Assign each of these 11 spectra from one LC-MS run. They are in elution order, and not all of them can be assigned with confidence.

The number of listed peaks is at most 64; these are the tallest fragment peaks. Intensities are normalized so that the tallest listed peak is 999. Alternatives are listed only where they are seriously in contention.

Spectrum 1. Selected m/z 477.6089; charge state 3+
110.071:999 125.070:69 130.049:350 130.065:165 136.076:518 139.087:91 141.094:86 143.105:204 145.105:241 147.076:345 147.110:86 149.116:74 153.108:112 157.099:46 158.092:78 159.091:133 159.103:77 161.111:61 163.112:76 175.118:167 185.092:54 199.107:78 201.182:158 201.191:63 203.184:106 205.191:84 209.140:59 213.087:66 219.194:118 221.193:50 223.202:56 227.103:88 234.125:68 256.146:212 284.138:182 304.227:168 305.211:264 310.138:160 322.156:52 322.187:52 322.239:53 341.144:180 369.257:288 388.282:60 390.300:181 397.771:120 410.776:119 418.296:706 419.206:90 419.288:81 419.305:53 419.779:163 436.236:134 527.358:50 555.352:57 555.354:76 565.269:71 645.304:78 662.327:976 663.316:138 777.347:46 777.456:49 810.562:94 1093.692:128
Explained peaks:
175.118 y1 +R
159.103 y3^2 +AA
777.456 y7
158.092 y1-17
110.071 imm(H)
136.076 imm(Y)
305.211 cleaved tag
Proposed sequence: [iTRAQ8plex]-HPDYAILAAR
Confidence: 45%
Alternative assignments: something else, probability 55%

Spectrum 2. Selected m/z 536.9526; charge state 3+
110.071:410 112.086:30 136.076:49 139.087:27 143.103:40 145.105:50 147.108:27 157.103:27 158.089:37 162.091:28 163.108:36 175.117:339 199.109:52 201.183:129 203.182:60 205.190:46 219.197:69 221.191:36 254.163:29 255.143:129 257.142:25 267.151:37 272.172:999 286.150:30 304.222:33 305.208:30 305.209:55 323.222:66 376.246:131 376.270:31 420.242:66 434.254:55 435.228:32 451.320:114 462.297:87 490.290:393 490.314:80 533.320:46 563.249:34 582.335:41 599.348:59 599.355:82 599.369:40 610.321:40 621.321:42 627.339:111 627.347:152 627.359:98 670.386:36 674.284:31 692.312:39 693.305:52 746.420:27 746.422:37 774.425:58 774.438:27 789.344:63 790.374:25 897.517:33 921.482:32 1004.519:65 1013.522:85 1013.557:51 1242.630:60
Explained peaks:
175.117 y1 +R
272.172 y2 +P
376.246 b1 +[iTRAQ8plex]-A
490.290 b2 +N
627.347 b3 +H
774.425 b4 +F
921.482 b5 +F
158.089 y1-17
255.143 y2-17
610.321 b3-17
1004.519 b6-18
462.297 a2
599.355 a3
746.420 a4
110.071 imm(H)
112.086 imm(R-17)
305.209 cleaved tag
Proposed sequence: [iTRAQ8plex]-ANHFFTVTDPR
Confidence: 99%
Molecular formula: C66[13C]7H109N20[15N]O20 | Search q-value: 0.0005

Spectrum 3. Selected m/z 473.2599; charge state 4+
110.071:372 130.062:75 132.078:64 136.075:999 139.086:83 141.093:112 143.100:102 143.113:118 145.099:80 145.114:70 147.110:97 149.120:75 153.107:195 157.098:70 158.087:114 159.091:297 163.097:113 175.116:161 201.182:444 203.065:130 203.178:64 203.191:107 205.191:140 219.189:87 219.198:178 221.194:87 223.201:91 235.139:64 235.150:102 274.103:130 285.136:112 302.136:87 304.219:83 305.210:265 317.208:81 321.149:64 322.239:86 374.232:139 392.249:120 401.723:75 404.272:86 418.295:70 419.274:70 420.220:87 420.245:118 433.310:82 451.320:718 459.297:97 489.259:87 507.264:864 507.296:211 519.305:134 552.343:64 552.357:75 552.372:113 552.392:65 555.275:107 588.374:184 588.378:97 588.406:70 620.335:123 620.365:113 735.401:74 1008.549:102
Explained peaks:
451.320 y1 +K[iTRAQ8plex]
588.378 y2 +H
1008.549 y6
392.249 b1 +[iTRAQ8plex]-S
507.264 b2 +D
620.365 b3 +L
433.310 y1-18
489.259 b2-18
274.103 internal SDA
302.136 internal VSD
110.071 imm(H)
136.075 imm(Y)
Proposed sequence: [iTRAQ8plex]-SDLYVSDAFHK[iTRAQ8plex]
Confidence: 99%
Molecular formula: C72[13C]14H132N20[15N]2O25 | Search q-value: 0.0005

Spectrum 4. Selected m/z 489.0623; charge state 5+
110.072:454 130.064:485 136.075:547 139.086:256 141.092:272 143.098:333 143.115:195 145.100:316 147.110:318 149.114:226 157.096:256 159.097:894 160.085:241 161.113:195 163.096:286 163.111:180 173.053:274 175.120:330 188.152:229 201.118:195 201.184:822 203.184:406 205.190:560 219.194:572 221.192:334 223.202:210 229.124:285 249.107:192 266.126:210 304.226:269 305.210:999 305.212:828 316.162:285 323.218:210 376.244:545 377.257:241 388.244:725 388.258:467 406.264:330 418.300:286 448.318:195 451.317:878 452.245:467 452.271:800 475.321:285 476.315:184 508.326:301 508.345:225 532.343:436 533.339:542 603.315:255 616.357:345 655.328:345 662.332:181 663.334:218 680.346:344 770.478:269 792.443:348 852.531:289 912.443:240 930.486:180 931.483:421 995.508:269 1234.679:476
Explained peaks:
451.317 y1 +K[iTRAQ8plex]
792.443 y4 +PDE
1234.679 y8
995.508 y15^2
452.245 b1 +[iTRAQ8plex]-M[Oxidation]
680.346 b3 +LD
931.483 b14^2
930.486 y14-17^2
616.357 b3-64
305.212 cleaved tag
Proposed sequence: [iTRAQ8plex]-M[Oxidation]LDAEDIVNTARPDEK[iTRAQ8plex]
Confidence: 90%
Molecular formula: C89[13C]14H173N27[15N]2O36S | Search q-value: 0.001

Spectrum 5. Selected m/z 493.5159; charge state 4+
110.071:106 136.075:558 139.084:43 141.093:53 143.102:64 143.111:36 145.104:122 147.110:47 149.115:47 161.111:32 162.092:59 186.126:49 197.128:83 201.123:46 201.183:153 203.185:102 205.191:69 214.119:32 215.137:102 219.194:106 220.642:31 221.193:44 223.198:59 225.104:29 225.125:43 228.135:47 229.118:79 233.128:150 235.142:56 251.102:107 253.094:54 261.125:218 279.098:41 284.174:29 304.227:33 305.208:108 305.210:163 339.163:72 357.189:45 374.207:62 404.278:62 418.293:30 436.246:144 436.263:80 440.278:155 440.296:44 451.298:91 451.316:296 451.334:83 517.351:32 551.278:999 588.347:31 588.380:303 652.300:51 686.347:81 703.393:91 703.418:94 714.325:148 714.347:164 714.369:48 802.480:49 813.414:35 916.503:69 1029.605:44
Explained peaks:
451.316 y1 +K[iTRAQ8plex]
588.380 y2 +H
703.393 y3 +D
235.142 y3^3
802.480 y4 +V
916.503 y5 +N
1029.605 y6 +I
436.246 b1 +[iTRAQ8plex]-M
551.278 b2 +D
714.347 b3 +Y
813.414 b4 +V
686.347 a3
186.126 internal NV-28
201.123 internal VE-28
214.119 internal NV
228.135 internal IN
229.118 internal VE
251.102 internal DY-28
253.094 internal DH
279.098 internal DY
110.071 imm(H)
136.075 imm(Y)
Proposed sequence: [iTRAQ8plex]-MDYVEINVDHK[iTRAQ8plex]
Confidence: 99%
Molecular formula: C73[13C]14H139N21[15N]2O26S | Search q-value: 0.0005

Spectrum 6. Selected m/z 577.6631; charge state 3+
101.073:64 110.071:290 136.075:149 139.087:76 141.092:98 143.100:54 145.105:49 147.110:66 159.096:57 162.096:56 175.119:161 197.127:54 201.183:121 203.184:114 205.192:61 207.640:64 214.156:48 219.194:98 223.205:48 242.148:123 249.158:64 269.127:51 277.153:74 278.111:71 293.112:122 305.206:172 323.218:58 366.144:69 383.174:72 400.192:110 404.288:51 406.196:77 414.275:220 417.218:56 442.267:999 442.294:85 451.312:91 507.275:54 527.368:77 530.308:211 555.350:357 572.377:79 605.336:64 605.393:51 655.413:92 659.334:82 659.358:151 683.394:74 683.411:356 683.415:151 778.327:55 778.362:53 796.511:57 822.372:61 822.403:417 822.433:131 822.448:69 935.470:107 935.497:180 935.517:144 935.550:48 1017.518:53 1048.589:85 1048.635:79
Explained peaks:
175.119 y1 +R
417.218 y3 +NQ
530.308 y4 +I
659.358 y5 +E
822.403 y6 +Y
935.497 y7 +I
1048.589 y8 +I
442.267 b1 +[iTRAQ8plex]-H
555.350 b2 +L
683.415 b3 +Q
796.511 b4 +I
400.192 y3-17
414.275 a1
527.368 a2
655.413 a3
277.153 internal IY
293.112 internal YE
406.196 internal IYE
110.071 imm(H)
136.075 imm(Y)
Proposed sequence: [iTRAQ8plex]-HLQIIYEINQR
Confidence: 99%
Molecular formula: C71[13C]7H127N22[15N]O21 | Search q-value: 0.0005

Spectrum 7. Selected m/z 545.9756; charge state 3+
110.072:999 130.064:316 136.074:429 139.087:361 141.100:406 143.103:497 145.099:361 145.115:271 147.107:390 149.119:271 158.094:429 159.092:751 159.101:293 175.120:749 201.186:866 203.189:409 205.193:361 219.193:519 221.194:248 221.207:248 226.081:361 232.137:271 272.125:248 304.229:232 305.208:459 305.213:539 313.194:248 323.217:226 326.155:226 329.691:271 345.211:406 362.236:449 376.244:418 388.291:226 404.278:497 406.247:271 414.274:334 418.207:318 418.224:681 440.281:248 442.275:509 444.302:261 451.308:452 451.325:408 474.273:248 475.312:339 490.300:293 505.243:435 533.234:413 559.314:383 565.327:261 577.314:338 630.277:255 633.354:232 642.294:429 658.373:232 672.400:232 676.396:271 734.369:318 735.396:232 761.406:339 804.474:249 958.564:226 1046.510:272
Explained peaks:
175.120 y1 +R
232.137 y2 +G
474.273 y4 +LE
761.406 y6 +TW
345.211 b3^2 +[iTRAQ8plex]-RLD
158.094 y1-17
672.400 b3-17
958.564 b6-18
159.092 imm(W)
305.213 cleaved tag
Proposed sequence: [iTRAQ8plex]-RLDSVTWLEGR
Confidence: 98%
Molecular formula: C65[13C]7H118N21[15N]O21 | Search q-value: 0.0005

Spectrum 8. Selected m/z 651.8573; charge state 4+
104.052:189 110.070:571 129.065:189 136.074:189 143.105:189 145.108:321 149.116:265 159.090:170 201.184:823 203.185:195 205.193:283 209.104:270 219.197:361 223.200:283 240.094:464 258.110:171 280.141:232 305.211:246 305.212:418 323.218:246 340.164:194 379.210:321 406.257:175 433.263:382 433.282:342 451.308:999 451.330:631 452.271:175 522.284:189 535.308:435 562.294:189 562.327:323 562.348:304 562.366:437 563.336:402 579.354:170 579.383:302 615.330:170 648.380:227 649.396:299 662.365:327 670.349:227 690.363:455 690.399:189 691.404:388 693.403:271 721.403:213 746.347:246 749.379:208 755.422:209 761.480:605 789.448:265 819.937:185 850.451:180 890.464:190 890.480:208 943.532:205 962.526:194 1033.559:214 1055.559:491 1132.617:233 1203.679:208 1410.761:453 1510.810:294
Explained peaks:
579.383 y2 +QK[iTRAQ8plex]
433.263 b1 +[iTRAQ8plex]-Q
690.363 b3 +EQ
789.448 b4 +V
890.480 b5 +T
1410.761 b11
755.422 b12^2 +V
819.937 b13^2 +E
562.348 y2-17
693.403 y3-17
943.532 b6-18
662.365 a3
280.141 internal AHA
379.210 internal AVAH
104.052 imm(M)
110.070 imm(H)
305.211 cleaved tag
Proposed sequence: [iTRAQ8plex]-QEQVTAAVAHAVEQQMQK[iTRAQ8plex]
Confidence: 90%
Molecular formula: C97[13C]14H186N32[15N]2O35S | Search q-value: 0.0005

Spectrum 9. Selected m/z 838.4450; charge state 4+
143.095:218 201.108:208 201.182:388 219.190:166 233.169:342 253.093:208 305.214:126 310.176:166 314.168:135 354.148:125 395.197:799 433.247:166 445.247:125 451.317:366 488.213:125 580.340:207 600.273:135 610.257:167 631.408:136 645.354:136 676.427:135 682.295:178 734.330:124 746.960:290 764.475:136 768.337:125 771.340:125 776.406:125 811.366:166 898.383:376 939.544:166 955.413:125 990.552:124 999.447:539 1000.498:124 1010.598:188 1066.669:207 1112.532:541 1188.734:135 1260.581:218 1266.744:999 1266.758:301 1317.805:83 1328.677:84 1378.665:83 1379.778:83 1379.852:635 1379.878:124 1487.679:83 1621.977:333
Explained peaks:
395.197 y3 +YGR
811.366 y7
898.383 y8 +S
999.447 y9 +T
1112.532 y10 +L
1487.679 y13 +DLF
1066.669 b4
1266.758 b6 +AE
1379.852 b7 +I
746.960 b8^2 +L
1621.977 b9 +E
305.214 cleaved tag
Proposed sequence: [iTRAQ8plex]-K[iTRAQ8plex]LSEAEILENQDLFLTSEATDYGR
Confidence: 90%
Molecular formula: C133[13C]14H236N36[15N]2O50 | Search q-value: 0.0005

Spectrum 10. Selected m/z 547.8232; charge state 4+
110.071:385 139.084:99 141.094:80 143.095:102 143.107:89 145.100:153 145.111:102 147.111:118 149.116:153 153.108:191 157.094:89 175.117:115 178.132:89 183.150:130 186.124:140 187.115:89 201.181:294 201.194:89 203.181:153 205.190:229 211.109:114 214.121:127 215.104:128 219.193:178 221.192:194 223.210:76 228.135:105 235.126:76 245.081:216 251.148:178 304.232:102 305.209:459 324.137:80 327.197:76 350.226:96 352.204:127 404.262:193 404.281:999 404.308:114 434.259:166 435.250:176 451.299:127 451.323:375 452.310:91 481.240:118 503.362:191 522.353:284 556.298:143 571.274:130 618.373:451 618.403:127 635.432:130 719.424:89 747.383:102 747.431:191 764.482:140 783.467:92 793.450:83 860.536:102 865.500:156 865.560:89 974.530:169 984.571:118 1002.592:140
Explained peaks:
451.323 y1 +K[iTRAQ8plex]
522.353 y2 +A
635.432 y3 +L
764.482 y4 +E
1002.592 y6 +HT
404.281 b1 +[iTRAQ8plex]-V
618.373 b3 +VD
747.431 b4 +E
974.530 b6 +LN
618.403 y3-17
984.571 y6-18
719.424 a4
481.240 internal LHTE
110.071 imm(H)
Proposed sequence: [iTRAQ8plex]-VVDELNVLHTELAK[iTRAQ8plex]
Confidence: 99%
Molecular formula: C84[13C]14H166N24[15N]2O29 | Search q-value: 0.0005

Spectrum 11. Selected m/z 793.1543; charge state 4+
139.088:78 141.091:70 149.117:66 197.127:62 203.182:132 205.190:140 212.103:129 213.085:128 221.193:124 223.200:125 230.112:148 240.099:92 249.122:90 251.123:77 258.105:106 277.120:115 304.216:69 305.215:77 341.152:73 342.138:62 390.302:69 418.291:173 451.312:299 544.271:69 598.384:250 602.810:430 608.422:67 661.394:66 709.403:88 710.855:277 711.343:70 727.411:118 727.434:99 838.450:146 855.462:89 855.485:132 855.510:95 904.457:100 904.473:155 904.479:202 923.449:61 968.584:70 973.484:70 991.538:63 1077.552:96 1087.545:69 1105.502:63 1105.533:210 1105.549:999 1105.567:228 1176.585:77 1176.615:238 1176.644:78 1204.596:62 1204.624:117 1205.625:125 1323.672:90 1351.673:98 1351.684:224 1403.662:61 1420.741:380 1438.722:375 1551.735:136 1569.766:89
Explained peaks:
451.312 y1 +K[iTRAQ8plex]
598.384 y2 +F
727.434 y3 +E
855.485 y4 +Q
968.584 y5 +I
661.394 b3 +[iTRAQ8plex]-RAE
838.450 y4-17
973.484 b7-17
1087.545 b8-17
544.271 b8-17^2
710.855 b11-17^2
1551.735 b12-17
Proposed sequence: [iTRAQ8plex]-RAEGANSNVFSMFEQTQIQEFK[iTRAQ8plex]
Confidence: 90%
Molecular formula: C125[13C]14H217N37[15N]2O43S | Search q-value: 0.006

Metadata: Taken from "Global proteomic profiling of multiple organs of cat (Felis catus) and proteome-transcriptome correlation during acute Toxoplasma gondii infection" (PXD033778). In terms of species, the sample is from Felis catus. Experimental condition: time: 7 days post-infection. Proteins were subjected to digestion with trypsin. Measurements were performed with TripleTOF 5600 as the instrument.